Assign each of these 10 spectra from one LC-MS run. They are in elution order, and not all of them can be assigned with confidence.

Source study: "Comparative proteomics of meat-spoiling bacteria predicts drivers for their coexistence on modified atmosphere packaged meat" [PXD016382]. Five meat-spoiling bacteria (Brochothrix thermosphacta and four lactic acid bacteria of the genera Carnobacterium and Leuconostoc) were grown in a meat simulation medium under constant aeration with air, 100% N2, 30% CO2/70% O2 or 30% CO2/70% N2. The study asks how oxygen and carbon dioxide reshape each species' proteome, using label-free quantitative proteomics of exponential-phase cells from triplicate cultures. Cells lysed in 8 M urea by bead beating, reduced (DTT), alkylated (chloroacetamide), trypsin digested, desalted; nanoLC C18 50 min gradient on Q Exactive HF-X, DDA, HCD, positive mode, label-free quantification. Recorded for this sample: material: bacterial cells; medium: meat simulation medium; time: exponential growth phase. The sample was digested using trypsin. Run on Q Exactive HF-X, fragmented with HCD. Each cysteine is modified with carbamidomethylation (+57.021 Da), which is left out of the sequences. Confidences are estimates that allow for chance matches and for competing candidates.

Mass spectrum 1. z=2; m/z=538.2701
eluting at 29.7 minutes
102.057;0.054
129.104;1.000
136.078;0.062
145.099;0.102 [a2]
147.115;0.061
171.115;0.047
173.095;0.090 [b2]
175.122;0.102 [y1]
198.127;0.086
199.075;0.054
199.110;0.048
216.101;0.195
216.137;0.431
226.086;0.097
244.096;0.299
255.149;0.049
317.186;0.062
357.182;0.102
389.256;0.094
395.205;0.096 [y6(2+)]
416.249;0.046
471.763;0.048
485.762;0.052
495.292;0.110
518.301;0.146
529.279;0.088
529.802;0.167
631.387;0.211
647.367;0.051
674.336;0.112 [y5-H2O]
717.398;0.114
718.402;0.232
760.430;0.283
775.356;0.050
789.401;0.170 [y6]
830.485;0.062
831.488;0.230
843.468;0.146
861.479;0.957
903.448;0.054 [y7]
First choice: TANPW(ox)DLSR (35%)
Observed mass: 1074.526 Da

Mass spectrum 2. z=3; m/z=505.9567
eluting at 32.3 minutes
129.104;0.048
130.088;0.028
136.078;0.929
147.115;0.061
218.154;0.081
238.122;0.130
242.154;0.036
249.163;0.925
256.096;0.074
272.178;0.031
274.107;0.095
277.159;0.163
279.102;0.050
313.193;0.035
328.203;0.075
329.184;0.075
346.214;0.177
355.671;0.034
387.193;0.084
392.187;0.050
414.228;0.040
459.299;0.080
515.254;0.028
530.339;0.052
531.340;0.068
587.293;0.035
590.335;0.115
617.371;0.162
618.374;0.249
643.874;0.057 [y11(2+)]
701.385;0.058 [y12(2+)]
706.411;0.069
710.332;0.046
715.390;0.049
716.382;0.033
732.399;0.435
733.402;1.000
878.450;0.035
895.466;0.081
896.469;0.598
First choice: IDSILNSKPTDRR picked at isotope +1 (50%)
Observed mass: 1514.848 Da (M+1 peak)

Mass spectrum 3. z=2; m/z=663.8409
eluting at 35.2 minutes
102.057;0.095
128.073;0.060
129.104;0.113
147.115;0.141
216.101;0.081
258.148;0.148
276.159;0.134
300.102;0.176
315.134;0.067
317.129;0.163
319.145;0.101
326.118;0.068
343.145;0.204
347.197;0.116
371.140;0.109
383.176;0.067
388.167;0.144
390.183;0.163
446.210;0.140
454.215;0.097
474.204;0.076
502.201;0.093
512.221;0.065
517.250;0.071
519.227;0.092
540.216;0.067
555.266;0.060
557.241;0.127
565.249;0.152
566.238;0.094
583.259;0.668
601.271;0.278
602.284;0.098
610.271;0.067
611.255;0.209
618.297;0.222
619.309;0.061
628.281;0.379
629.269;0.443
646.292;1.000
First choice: no confident match
Observed mass: 1325.667 Da

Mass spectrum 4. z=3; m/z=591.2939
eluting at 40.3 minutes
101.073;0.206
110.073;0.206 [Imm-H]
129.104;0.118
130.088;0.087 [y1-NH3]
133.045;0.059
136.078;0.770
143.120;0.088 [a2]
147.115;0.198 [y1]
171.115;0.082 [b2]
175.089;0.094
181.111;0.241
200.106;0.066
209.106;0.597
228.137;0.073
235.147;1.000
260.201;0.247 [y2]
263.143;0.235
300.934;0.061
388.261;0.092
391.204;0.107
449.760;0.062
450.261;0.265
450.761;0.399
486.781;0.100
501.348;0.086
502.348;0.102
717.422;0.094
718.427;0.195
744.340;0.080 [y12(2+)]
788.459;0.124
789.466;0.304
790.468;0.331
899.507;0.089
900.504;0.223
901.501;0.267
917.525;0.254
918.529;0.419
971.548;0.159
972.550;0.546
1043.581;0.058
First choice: LGICTNNEHIDEDIK picked at isotope +1 (50%)
Observed mass: 1770.860 Da (M+1 peak)

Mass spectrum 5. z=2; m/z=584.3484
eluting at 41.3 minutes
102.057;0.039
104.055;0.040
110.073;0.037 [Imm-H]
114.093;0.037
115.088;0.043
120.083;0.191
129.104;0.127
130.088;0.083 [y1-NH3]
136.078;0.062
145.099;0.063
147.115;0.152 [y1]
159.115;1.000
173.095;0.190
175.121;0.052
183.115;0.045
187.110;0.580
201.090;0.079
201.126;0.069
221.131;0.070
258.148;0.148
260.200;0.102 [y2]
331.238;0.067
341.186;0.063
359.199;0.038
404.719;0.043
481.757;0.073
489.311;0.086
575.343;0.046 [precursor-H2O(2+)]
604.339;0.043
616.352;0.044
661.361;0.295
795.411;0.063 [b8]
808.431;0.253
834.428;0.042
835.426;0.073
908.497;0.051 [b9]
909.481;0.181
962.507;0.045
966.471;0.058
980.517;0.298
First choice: TGGHTEVLLLK (50%)
Observed mass: 1166.682 Da

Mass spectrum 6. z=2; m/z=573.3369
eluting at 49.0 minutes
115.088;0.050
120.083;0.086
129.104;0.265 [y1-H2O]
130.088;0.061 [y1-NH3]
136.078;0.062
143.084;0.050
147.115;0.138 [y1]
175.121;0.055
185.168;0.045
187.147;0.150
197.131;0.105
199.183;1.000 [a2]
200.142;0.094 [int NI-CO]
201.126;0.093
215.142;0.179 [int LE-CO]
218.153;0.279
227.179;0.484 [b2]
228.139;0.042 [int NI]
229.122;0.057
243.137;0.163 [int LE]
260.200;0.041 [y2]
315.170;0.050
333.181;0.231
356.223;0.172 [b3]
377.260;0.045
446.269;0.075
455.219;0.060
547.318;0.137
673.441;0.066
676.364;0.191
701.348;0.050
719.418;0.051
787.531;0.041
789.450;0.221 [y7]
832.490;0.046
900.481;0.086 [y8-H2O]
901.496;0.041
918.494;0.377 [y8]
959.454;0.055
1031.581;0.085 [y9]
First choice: LLERMGANIK picked at isotope +1 (98%)
Formula: C49H89N15O14S
Cleavages seen: 5 of 9
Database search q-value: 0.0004
Taxon: Leuconostoc gasicomitatum
Observed mass: 1144.659 Da (M+1 peak)

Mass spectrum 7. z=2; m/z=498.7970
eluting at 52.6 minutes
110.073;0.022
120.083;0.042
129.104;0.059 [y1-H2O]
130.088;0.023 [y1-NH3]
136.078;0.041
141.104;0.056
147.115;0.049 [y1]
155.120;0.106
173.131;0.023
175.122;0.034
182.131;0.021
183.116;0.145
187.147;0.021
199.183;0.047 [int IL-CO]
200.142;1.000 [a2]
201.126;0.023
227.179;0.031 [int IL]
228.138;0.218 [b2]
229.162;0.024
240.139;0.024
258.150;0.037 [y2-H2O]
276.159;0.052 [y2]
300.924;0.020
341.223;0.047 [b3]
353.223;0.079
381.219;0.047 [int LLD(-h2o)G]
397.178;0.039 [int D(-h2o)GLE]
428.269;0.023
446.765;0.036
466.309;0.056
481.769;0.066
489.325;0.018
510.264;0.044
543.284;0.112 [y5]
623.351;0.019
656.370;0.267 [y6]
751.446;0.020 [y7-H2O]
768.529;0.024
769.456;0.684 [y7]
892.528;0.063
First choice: NILLD(-h2o)GLEK (75%); alternatively NILLDGLE(-h2o)K (15%)
Taxon: Brochothrix thermosphacta
Observed mass: 995.579 Da

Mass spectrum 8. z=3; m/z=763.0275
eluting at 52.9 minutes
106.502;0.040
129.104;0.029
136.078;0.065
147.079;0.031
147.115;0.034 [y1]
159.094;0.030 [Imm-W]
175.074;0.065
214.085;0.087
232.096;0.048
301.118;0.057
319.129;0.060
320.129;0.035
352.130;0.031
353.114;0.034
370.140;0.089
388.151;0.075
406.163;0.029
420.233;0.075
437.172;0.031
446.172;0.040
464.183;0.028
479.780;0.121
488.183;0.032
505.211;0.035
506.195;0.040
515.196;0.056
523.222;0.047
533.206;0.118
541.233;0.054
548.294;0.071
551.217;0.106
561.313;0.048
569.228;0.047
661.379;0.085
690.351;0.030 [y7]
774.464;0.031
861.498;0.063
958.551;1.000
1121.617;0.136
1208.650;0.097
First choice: RTFCDANATMEWIDGNIGSK picked at isotope +1 (35%)
Observed mass: 2286.061 Da (M+1 peak)

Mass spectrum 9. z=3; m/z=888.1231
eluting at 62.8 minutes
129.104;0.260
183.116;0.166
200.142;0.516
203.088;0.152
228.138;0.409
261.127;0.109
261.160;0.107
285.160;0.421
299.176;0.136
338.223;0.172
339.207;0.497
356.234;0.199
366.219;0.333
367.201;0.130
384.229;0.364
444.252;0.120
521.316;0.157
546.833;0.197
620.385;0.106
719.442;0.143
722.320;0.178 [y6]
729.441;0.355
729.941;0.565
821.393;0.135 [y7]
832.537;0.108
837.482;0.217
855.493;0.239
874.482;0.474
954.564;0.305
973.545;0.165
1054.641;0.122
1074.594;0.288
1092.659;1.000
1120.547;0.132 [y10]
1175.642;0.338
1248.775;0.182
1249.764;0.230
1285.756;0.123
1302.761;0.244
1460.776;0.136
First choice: QSIAQVAAVSAGSQEIGELVAEAM(ox)ER picked at isotope +2 (35%); alternatively QSIAQVAAVSAGSQ(deam)EIGELVAEAM(ox)ER picked at isotope +1 (10%); alternatively QSIAQ(deam)VAAVSAGSQEIGELVAEAM(ox)ER picked at isotope +1 (10%)
Observed mass: 2661.347 Da (M+2 peak)

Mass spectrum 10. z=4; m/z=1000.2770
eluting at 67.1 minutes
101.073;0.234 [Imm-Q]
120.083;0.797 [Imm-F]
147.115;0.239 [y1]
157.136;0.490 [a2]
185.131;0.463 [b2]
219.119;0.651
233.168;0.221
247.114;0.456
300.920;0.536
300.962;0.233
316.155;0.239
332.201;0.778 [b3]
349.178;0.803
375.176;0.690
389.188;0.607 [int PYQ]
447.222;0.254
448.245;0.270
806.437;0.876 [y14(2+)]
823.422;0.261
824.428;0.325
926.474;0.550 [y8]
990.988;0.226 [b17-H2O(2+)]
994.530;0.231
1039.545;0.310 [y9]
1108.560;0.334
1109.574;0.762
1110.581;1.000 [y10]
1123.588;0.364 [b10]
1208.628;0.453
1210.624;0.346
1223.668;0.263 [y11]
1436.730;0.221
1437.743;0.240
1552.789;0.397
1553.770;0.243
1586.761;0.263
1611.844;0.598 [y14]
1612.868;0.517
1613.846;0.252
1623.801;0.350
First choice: LAFLDAEYLSEFEKVENTTAIPYQLALGDLHEEVK picked at isotope +2 (75%); alternatively LAFLDAEYLSEFEKVEN(deam)TTAIPYQLALGDLHEEVK picked at isotope +1 (15%)
Observed mass: 3997.079 Da (M+2 peak)